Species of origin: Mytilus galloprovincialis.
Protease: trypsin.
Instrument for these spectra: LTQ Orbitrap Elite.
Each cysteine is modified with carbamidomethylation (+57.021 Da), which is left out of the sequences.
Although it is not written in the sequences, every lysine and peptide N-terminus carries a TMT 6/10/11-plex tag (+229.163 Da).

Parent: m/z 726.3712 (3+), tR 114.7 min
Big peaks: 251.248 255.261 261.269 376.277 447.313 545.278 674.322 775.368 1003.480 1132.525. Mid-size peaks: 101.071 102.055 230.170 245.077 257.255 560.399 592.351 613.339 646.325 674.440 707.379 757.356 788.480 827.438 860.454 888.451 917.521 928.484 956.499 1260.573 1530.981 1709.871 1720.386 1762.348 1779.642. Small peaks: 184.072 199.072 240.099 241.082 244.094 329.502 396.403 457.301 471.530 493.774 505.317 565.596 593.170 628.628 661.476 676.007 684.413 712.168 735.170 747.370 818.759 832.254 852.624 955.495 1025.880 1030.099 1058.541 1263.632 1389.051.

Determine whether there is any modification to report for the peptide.
No, nothing to report.

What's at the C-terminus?
Residue: lysine (K).

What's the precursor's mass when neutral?
The neutral mass is 2176.092 Da, from (m/z − 1.00728) × 3.

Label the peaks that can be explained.
376.277	y1+ +K
447.313	y2+ +A
560.399	y3+ +L
674.440	y4+ +N
788.480	y5+ +N
917.521	y6+ +E
545.278	b3+ +DAE
674.322	b4+ +E
775.368	b5+ +T
888.451	b6+ +L
1003.480	b7+ +D
1132.525	b8+ +E
1260.573	b9+ +Q
757.356	b5-H2O+
646.325	a4+
747.370	a5+
860.454	a6+
244.094	int(EN)
245.077	int(DE)
101.071	imm. Q
102.055	imm. E
230.170	cleaved tag

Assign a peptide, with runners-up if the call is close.
DAEETLDEQENNLAK
Conf.: 0.99

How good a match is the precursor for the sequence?
The calculated m/z comes out at 726.3706, for an error of +0.8 ppm.

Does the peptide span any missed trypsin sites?
No missed sites.

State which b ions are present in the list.
b3, b4, b5, b6, b7, b8 and b9.

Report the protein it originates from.
CCDC81 HU domain-containing protein (MGAL_10B040399, A0A8B6F3E2), residues 338 to 352.